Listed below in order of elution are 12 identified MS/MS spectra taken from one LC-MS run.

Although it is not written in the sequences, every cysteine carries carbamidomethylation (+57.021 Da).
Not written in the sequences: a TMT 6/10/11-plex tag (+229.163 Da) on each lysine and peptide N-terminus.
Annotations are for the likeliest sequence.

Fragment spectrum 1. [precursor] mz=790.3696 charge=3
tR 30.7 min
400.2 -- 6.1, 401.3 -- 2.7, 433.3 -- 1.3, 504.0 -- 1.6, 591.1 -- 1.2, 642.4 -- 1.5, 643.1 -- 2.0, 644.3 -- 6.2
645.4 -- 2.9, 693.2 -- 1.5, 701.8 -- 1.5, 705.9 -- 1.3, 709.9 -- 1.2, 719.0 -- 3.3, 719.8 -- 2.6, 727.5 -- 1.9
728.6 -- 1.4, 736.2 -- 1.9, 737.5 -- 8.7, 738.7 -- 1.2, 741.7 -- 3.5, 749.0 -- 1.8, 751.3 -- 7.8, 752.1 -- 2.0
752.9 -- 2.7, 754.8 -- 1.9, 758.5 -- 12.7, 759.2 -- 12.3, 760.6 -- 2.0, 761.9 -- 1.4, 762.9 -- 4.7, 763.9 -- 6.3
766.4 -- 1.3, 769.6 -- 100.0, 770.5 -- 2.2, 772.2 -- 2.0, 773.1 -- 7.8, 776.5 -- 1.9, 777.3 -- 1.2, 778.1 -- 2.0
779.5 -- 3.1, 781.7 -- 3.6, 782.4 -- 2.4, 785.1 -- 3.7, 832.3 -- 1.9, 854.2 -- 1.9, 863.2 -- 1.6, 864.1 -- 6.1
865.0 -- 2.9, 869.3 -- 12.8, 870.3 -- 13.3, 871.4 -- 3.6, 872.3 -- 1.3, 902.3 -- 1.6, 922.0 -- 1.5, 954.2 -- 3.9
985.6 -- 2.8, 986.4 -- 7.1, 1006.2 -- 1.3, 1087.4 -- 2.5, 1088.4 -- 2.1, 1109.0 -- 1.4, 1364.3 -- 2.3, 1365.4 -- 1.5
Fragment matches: {"400.2": "y4", "643.1": "y6 +NE", "772.2": "y7 +E", "869.3": "y8 +P", "644.3": "b4", "1087.4": "b9", "985.6": "b16^2+", "782.4": "y14-18^2+", "645.4": "b4 isotope", "1088.4": "b9 isotope"}
Match: TTPDGSIGEM[Oxidation]EHPENEPAGR
Certainty: good, 90%
Mods: oxidation on M10 | Error: +2.8 ppm | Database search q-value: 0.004 | From protein: Protocadherin 1 (Pcdh1, E0CXD4)

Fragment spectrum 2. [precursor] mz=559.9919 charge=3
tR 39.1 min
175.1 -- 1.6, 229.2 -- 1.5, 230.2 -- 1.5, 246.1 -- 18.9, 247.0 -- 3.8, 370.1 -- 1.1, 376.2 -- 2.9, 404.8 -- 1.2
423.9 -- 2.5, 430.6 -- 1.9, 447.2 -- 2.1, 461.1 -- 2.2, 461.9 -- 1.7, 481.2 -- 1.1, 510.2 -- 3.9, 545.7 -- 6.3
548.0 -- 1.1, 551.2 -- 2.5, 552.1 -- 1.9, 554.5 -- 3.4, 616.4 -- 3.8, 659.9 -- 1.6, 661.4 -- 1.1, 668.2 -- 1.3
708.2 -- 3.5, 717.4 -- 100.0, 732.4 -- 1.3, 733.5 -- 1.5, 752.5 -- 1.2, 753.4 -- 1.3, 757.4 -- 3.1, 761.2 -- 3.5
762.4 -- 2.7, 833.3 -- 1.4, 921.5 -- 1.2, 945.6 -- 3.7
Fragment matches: {"246.1": "y2 +AR", "757.4": "y7", "461.1": "b6^2+", "616.4": "b9^2+ +PVI", "717.4": "b11^2+ +SD"}
Match: RHPSTLPVISDAR
Certainty: firm, 99%
Mods: only the fixed ones | Error: +0.8 ppm | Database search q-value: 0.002

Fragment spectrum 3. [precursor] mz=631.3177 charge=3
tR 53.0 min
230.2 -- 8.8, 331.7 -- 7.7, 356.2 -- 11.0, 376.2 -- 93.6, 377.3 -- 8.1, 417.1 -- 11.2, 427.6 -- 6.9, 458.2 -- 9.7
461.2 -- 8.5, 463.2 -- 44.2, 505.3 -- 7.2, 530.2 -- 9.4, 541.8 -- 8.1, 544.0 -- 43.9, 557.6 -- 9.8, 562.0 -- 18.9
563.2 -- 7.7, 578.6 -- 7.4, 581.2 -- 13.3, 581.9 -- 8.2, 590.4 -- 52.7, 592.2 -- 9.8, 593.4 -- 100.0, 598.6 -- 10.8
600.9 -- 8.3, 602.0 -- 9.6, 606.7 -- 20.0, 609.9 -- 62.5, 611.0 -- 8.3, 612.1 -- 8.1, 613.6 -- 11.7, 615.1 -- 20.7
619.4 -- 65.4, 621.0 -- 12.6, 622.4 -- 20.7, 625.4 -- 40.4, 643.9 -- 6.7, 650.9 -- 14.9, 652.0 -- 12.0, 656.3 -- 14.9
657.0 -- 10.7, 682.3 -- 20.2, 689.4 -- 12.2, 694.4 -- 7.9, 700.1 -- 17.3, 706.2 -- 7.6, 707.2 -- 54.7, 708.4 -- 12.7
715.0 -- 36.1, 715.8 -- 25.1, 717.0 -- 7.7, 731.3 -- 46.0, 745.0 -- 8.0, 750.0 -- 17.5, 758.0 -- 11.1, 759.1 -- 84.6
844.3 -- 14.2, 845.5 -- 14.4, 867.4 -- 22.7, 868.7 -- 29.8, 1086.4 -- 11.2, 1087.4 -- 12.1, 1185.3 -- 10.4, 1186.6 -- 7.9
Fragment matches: {"376.2": "y1 +K", "463.2": "y2 +S", "592.2": "y3 +E", "707.2": "y4 +D", "581.2": "y8^2+", "731.3": "b5", "1086.4": "b8 +PEE", "544.0": "b8^2+", "1185.3": "b9 +V", "593.4": "b9^2+", "650.9": "b10^2+ +D", "715.0": "b11^2+ +E", "759.1": "b12^2+ +S", "689.4": "y4-18", "706.2": "b11-18^2+", "750.0": "b12-18^2+", "625.4": "prec-18^3+", "377.3": "y1 isotope"}
Match: APDM[Oxidation]APEEVDESK
Certainty: firm, 99%
Mods: oxidation on M4 | Error: +1.4 ppm | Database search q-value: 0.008 | From protein: Neurabin-2 (Ppp1r9b, Q6R891)

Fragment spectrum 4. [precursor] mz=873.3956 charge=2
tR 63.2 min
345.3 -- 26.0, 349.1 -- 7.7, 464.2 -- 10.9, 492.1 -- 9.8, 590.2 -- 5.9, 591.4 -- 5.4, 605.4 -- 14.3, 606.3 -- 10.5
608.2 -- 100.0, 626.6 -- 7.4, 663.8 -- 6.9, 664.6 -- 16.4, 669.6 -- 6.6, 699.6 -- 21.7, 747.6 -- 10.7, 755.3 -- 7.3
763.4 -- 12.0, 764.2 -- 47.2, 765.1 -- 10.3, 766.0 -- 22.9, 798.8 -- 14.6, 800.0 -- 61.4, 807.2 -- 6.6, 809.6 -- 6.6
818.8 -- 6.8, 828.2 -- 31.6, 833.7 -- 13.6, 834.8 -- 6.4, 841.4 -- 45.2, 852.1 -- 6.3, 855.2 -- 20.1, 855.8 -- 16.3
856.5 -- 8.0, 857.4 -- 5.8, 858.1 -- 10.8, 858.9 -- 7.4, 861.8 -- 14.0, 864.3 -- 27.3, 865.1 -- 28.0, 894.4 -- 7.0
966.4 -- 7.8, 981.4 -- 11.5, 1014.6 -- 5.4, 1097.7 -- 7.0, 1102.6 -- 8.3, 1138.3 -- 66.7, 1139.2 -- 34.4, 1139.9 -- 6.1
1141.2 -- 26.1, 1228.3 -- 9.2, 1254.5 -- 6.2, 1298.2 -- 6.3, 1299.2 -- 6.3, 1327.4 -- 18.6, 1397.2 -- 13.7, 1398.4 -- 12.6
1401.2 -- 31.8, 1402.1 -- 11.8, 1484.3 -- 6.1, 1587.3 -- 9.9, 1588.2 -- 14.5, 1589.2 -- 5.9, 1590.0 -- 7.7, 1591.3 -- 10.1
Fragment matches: {"349.1": "y3 +SSR", "608.2": "y5 +CV", "894.4": "y8 +NGD", "981.4": "y9 +S", "1141.2": "y10 +C", "1254.5": "y11 +L", "1401.2": "y12 +F", "492.1": "b2 +DF", "605.4": "b3 +L", "852.1": "b5 +CS", "966.4": "b6 +N", "1138.3": "b8 +GD", "1298.2": "b9 +C", "1397.2": "b10 +V", "1484.3": "b11 +S", "590.2": "y5-18", "464.2": "a2", "864.3": "prec-18^2+", "1139.2": "b8 isotope", "1299.2": "b9 isotope", "1402.1": "y12 isotope"}
Match: DFLCSNGDCVSSR
Certainty: firm, 99%
Mods: only the fixed ones | Error: +3.1 ppm | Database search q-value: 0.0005 | From protein: Low-density lipoprotein receptor-related protein 1B (Lrp1b, Q9JI18)

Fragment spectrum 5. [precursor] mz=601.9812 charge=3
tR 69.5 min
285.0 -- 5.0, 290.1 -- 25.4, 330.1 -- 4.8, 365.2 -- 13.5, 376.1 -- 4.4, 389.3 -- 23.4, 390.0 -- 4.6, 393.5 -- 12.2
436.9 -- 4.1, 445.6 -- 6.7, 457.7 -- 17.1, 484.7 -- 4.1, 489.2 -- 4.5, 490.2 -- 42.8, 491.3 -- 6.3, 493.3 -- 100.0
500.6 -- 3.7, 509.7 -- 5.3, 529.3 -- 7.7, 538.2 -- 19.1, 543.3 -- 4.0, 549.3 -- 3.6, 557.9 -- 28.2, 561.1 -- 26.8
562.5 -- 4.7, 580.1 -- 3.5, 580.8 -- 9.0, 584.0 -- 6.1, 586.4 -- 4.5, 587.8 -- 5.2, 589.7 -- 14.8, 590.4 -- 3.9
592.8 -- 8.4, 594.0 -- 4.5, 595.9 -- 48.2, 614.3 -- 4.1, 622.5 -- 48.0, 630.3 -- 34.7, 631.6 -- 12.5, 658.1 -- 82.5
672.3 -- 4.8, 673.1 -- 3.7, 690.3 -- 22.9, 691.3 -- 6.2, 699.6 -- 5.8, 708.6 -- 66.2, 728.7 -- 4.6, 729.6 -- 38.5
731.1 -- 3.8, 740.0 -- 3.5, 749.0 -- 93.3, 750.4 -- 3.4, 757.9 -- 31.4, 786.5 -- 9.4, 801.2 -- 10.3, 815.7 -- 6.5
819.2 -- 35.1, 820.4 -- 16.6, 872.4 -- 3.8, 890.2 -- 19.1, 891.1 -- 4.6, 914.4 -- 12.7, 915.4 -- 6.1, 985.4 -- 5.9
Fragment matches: {"290.1": "y2 +DR", "389.3": "y3 +V", "490.2": "y4 +T", "561.1": "y5 +A", "690.3": "y6 +E", "819.2": "y7 +E", "890.2": "y8 +A", "445.6": "y8^2+", "509.7": "y9^2+ +Q", "538.2": "y10^2+ +G", "587.8": "y11^2+ +V", "630.3": "b4", "365.2": "b5^2+ +V", "786.5": "b6 +G", "914.4": "b7 +Q", "457.7": "b7^2+", "493.3": "b8^2+ +A", "557.9": "b9^2+ +E", "622.5": "b10^2+ +E", "658.1": "b11^2+ +A", "708.6": "b12^2+ +T", "757.9": "b13^2+ +V", "543.3": "y5-18", "672.3": "y6-18", "749.0": "b13-18^2+", "595.9": "prec-18^3+", "491.3": "y4 isotope", "691.3": "y6 isotope", "820.4": "y7 isotope", "891.1": "y8 isotope", "915.4": "b7 isotope"}
Match: EATVVGQAEEATVDR
Certainty: firm, 99%
Mods: only the fixed ones | Error: +0.3 ppm | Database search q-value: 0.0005 | From protein: A-kinase anchor protein 5 (Akap5, D3YVF0)

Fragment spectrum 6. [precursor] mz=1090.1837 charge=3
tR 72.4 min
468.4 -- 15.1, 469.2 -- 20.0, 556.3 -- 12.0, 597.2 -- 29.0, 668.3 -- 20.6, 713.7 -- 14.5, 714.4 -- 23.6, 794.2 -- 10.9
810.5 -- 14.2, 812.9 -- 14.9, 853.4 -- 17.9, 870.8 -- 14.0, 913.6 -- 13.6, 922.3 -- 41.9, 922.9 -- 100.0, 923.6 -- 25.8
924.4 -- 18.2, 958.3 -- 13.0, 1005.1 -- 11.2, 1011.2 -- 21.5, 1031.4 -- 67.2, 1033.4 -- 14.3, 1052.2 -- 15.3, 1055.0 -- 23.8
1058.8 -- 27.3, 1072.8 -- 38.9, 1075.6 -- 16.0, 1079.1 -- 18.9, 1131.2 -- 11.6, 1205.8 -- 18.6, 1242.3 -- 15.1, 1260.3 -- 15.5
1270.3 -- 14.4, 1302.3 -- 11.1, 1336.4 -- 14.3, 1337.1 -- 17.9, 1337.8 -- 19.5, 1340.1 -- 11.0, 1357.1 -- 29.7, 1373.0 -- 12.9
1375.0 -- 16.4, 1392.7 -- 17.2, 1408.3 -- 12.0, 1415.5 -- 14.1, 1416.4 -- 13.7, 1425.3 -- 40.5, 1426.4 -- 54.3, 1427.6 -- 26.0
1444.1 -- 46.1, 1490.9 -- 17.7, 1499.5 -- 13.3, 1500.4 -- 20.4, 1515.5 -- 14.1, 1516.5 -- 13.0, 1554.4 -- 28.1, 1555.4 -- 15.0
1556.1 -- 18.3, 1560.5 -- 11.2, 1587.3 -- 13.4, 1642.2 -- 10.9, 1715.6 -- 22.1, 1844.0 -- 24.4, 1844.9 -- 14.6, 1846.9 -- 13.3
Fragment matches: {"468.4": "y4", "597.2": "y5 +E", "668.3": "y6 +A", "853.4": "y8 +GQ", "1011.2": "y10 +SA", "1425.3": "y14", "714.4": "b5", "1031.4": "b8 +STE", "1302.3": "b11 +PSS", "1515.5": "b14 +AAA", "794.2": "b15^2+ +A", "922.9": "b17^2+ +QE", "1336.4": "b26^2+", "1499.5": "b29^2+ +EPV", "1427.6": "b13-17", "1516.5": "b14 isotope"}
Match: AENGLSTEPSSAAAAQEPDDSSAGQAEPVPR
Certainty: good, 90%
Mods: only the fixed ones | Error: -1.1 ppm | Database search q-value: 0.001

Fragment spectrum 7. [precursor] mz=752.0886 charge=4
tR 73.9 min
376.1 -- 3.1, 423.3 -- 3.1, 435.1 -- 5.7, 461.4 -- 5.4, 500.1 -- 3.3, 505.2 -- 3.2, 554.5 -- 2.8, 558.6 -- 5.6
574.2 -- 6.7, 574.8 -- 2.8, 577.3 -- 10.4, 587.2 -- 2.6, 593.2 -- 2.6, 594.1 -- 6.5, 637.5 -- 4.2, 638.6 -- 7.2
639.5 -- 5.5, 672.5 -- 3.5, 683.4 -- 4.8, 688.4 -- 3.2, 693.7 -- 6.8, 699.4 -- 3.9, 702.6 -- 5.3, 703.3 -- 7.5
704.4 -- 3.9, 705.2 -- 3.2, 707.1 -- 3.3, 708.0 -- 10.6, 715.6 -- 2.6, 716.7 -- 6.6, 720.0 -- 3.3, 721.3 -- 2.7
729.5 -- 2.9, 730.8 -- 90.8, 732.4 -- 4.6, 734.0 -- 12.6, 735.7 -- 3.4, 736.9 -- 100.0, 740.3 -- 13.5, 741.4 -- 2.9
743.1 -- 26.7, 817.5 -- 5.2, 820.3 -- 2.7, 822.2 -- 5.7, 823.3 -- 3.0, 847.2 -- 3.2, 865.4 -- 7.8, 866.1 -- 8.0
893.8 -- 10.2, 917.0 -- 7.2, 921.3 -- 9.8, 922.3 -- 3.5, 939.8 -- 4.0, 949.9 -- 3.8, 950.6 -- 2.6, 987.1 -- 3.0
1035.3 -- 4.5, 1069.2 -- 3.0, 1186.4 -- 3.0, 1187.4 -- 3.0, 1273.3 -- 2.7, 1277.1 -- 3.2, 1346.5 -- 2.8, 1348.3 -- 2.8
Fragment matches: {"921.3": "y9", "1069.2": "y19^2+", "893.8": "b13^2+", "577.3": "b12^3+ or y16^3+", "922.3": "y9 isotope"}
Match: HSYHDYDEPPEEGLWPHDEGGPGR
Certainty: good, 90%
Mods: only the fixed ones | Error: +1.3 ppm | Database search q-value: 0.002

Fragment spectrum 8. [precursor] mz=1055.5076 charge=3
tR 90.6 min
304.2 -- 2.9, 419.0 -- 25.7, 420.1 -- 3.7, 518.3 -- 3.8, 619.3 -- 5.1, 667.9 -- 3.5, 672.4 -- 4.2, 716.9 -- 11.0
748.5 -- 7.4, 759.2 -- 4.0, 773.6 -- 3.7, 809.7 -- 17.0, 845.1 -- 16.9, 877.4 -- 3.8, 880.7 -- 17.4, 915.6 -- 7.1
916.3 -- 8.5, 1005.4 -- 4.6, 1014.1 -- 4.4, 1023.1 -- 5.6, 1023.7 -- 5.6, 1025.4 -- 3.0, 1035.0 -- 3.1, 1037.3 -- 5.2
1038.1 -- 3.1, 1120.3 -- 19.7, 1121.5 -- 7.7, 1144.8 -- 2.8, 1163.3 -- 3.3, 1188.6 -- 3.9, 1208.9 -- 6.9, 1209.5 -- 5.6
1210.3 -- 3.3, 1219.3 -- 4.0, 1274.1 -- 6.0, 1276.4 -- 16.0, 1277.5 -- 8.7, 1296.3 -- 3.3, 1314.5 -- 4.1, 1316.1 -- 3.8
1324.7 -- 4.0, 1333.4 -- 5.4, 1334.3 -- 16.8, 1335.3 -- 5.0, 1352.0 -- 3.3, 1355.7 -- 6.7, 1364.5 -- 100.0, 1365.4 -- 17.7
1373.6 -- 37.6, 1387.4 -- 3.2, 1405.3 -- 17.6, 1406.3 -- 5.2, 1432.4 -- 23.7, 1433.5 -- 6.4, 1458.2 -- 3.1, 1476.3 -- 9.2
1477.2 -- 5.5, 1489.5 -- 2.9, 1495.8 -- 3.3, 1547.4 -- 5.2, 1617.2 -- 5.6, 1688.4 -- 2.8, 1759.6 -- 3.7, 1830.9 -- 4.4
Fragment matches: {"419.0": "y3 +DER", "619.3": "y5 +TV", "1005.4": "y8 +QEE", "1120.3": "y9 +D", "1219.3": "y10 +V", "1334.3": "y11 +D", "1405.3": "y12 +A", "1476.3": "y13 +A", "1547.4": "y14 +A", "759.2": "b6", "1163.3": "b10", "1276.4": "b11 +L", "1333.4": "b12 +G", "716.9": "b13^2+ +V", "1489.5": "b14 +G", "845.1": "b17^2+ +GAA", "1759.6": "b18 +A", "880.7": "b18^2+", "1830.9": "b19 +A", "1023.1": "b21^2+ +DV", "1208.9": "b24^2+ +DQE", "1373.6": "b27^2+ +ETV", "1495.8": "b29^2+ +DE", "1387.4": "y12-18", "1364.5": "b27-18^2+", "809.7": "y15^2+ or b16^2+", "1432.4": "y29^2+ or b13", "420.1": "y3 isotope", "1121.5": "y9 isotope", "1277.5": "b11 isotope", "1335.3": "y11 isotope", "1406.3": "y12 isotope", "1477.2": "y13 isotope"}
Match: ATAQASSSTELGVGGAAAADVDQEETVDER
Certainty: firm, 99%
Mods: only the fixed ones | Error: +1.7 ppm | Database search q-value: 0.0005 | From protein: E3 ubiquitin-protein ligase RNF14 (Rnf14, Q9JI90)

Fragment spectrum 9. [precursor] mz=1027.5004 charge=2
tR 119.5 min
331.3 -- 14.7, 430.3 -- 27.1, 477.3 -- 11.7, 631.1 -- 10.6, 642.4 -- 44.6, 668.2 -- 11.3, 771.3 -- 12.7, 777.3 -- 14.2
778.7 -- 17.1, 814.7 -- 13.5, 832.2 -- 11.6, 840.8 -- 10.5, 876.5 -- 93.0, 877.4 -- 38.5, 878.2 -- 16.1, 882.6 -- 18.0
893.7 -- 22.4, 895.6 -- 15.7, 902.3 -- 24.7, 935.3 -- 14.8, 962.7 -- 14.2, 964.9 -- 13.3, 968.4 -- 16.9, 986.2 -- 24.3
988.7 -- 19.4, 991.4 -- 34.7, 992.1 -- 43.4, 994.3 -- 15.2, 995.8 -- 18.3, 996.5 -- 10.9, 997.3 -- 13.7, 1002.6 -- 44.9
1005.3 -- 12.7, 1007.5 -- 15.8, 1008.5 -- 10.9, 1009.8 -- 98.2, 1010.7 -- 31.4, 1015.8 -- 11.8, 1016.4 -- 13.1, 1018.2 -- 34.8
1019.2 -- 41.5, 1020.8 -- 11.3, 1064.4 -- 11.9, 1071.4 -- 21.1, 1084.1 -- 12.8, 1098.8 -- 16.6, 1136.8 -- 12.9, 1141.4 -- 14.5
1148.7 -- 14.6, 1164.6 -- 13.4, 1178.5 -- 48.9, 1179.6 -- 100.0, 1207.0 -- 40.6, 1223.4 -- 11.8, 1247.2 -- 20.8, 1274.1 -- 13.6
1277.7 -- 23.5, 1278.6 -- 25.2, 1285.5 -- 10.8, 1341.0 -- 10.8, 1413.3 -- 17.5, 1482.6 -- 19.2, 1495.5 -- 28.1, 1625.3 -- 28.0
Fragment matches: {"777.3": "y7", "876.5": "y8 +V", "991.4": "y9 +D", "430.3": "b2 +EA", "642.4": "b4 +PD", "771.3": "b5 +E", "1178.5": "b8 +YED", "1277.7": "b9 +V", "331.3": "a1", "1018.2": "prec-18^2+", "877.4": "y8 isotope"}
Match: EAPDEYEDVGFIGEVR
Certainty: good, 90%
Mods: only the fixed ones | Error: +0.9 ppm | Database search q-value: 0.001 | From protein: Dickkopf-related protein 3 (Dkk3, Q9QUN9)

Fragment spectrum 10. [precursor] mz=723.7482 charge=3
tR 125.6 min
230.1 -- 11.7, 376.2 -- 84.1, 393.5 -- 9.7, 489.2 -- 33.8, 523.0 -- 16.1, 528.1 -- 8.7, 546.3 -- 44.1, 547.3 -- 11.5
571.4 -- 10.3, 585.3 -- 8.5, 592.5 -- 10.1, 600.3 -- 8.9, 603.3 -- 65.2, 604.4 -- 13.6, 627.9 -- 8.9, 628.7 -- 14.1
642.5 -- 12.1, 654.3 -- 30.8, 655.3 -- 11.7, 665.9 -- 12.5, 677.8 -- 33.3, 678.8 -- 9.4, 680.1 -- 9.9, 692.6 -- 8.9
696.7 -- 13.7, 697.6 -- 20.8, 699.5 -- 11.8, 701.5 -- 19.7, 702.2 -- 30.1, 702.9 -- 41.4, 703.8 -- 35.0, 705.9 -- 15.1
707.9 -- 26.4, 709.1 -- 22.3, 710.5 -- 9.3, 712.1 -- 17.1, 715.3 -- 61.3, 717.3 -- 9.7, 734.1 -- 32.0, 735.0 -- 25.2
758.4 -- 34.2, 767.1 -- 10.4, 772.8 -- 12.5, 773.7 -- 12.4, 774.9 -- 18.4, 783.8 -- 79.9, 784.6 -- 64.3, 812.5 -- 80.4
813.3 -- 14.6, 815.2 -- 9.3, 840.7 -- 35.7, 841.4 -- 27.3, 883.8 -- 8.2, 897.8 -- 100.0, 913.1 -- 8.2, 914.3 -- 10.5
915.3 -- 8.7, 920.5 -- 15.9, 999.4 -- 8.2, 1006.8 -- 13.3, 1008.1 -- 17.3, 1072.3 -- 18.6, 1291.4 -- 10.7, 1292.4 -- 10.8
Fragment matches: {"376.2": "y1 +K", "489.2": "y2 +L", "546.3": "y3 +G", "603.3": "y4 +G", "702.2": "y5 +V", "815.2": "y6 +L", "642.5": "b11^2+", "677.8": "b12^2+ +A", "734.1": "b13^2+ +L", "783.8": "b14^2+ +V", "812.5": "b15^2+ +G", "840.7": "b16^2+ +G", "897.8": "b17^2+ +L", "585.3": "y4-18", "774.9": "b14-18^2+", "547.3": "y3 isotope", "604.4": "y4 isotope"}
Match: ENTAQGPGAEVALVGGLK
Certainty: good, 90%
Mods: only the fixed ones | Error: +1.0 ppm | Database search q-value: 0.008 | From protein: Protein angel homolog 2 (Angel2, Q8K1C0)

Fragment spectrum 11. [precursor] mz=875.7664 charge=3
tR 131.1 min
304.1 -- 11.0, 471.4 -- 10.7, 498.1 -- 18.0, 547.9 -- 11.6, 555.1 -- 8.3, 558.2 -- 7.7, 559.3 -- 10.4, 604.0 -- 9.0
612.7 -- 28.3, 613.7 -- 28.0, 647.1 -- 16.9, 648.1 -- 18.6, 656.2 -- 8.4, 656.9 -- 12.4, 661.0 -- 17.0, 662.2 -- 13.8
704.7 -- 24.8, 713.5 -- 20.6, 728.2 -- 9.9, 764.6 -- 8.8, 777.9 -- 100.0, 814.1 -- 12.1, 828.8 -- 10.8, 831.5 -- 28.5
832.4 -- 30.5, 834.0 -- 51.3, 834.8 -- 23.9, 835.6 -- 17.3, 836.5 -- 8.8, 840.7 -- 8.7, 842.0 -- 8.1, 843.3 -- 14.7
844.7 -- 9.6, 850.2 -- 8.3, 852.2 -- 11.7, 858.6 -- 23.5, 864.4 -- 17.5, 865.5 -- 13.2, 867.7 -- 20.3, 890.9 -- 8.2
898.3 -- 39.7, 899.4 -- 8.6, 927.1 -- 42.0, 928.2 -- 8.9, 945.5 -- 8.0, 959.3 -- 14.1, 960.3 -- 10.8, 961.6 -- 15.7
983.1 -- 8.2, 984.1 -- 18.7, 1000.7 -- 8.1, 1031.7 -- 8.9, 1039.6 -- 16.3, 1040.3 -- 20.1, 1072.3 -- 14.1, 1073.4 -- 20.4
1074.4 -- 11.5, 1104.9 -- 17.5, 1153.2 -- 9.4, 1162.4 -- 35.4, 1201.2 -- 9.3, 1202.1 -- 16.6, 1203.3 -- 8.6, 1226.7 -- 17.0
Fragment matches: {"304.1": "y2 +ER", "831.5": "y7", "728.2": "b5", "498.1": "b7^2+ +HE", "834.0": "b13^2+", "898.3": "b14^2+ +Q", "983.1": "b16^2+ +GL", "1039.6": "b17^2+ +L"}
Match: ELAGQHEDDSLELQGLLEDER
Certainty: firm, 99%
Mods: only the fixed ones | Error: +0.2 ppm | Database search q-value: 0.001

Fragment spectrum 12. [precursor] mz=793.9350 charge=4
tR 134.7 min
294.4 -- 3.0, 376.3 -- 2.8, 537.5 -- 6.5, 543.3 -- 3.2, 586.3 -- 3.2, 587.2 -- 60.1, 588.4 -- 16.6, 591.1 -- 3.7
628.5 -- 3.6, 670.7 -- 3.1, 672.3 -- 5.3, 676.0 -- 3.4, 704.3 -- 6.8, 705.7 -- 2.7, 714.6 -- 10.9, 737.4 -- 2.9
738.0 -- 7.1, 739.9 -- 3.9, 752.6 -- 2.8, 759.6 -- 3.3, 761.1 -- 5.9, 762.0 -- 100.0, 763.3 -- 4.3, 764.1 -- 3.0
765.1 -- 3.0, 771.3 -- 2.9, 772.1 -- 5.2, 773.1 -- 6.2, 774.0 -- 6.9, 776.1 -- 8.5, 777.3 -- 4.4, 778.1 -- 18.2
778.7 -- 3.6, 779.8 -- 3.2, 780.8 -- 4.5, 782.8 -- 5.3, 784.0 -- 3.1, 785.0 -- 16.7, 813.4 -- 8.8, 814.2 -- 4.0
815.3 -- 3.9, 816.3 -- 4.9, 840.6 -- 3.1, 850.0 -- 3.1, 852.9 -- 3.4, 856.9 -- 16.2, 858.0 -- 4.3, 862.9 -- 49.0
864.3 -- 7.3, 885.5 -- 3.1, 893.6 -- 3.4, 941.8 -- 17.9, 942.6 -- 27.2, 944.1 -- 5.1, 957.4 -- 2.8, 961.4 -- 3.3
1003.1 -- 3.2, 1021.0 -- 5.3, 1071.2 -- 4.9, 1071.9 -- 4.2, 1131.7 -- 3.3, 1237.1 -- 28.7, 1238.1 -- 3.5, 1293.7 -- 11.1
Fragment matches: {"376.3": "y1 +K", "587.2": "y3 +PN", "714.6": "b12^2+", "813.4": "b14^2+ +VV", "856.9": "b15^2+ +S", "941.8": "b17^2+ +GI", "1021.0": "b19^2+ +SA", "1237.1": "b23^2+", "1293.7": "b24^2+ +I", "588.4": "y3 isotope"}
Match: EVSSRPSTPGLSVVSGISATSEDIPNK
Certainty: firm, 99%
Mods: only the fixed ones | Error: +2.5 ppm | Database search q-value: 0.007

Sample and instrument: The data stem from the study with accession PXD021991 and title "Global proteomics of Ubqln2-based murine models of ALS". Species listed for the study: Homo sapiens and Mus musculus. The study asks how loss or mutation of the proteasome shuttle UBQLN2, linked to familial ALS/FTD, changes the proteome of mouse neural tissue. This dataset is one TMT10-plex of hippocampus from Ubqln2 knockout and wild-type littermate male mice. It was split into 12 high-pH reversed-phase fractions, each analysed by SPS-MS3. The proteins were cleaved with trypsin. Fragmentation: CID. Fragment masses are of low resolution, good to about 0.5 m/z.